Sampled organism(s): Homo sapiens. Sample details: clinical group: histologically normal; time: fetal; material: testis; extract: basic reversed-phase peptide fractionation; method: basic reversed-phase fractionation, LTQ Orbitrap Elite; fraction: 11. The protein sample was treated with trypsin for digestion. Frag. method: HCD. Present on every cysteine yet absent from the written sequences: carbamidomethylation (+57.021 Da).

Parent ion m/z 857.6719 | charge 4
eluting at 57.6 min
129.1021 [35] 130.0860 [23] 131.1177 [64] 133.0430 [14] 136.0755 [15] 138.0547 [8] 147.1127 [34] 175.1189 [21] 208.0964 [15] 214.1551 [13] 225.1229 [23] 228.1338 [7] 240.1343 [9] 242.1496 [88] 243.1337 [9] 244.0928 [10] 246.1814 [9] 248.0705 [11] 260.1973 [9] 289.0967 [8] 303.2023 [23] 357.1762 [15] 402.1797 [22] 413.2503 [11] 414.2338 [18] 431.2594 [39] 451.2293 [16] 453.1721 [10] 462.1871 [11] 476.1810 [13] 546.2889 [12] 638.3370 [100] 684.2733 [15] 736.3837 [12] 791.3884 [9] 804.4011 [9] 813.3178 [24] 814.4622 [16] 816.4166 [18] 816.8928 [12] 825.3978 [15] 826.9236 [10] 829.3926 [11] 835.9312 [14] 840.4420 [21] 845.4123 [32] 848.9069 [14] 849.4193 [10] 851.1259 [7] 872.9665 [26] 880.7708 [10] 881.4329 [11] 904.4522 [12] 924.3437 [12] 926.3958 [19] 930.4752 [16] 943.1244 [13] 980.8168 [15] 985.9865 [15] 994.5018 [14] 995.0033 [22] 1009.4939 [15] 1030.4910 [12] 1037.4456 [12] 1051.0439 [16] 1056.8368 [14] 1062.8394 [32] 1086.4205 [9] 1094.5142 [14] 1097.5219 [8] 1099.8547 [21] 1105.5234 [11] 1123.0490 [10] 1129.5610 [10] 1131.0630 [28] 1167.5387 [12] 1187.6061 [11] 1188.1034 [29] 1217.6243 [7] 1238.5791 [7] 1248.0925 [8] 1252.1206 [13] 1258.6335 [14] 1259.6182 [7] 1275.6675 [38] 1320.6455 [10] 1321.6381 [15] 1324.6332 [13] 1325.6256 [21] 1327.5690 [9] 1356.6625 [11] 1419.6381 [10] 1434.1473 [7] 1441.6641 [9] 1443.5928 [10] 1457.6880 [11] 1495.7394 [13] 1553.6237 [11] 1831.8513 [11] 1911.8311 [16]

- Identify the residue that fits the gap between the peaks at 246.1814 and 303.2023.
  Measured gap 57.0209 versus residue mass 57.0215: a match to glycine (G).

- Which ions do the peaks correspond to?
  y1 +K 147.1127
y2 +V 246.1814
y3 +G 303.2023
y4 +Q 431.2594
y5 +D 546.2889
y11 1275.6675
y11++ 638.3370
y14++ +QLD 816.4166
y15++ +I 872.9665
y16++ +D 930.4752
y17++ +Q 994.5018
y18++ +L 1051.0439
y19++ +C 1131.0630
y20++ +I 1187.6061
y21++ +E 1252.1206
y22++ +H 1320.6455
y22+++ 880.7708
y23+++ +A 904.4522
y26+++ +SLD 1009.4939
y27+++ +C 1062.8394
y28+++ +Q 1105.5234
y28++++ 829.3926
b2 +LQ 242.1496
b3 +C 402.1797
b10 1167.5387
b11 +C 1327.5690
b28+++ 1094.5142
y1-H2O 129.1021
y1-NH3 130.0860
y4-H2O 413.2503
y4-NH3 414.2338
y11-NH3 1258.6335
y17-NH3++ 985.9865
b2-NH3 225.1229
b9-NH3 1037.4456
a2 214.1551
internal-EI 243.1337
internal-QD 244.0928
internal-CS 248.0705
internal-QC 289.0967
internal-LQD 357.1762
internal-AHEI 451.2293
internal-DAHE 453.1721
internal-CSLD 476.1810
imm C(cam) 133.0430
y17++ M+1 995.0033
y20++ M+1 1188.1034

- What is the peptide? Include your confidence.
  LQCSLDAHEICLQDIQLDPERSLFDQGVK [99%]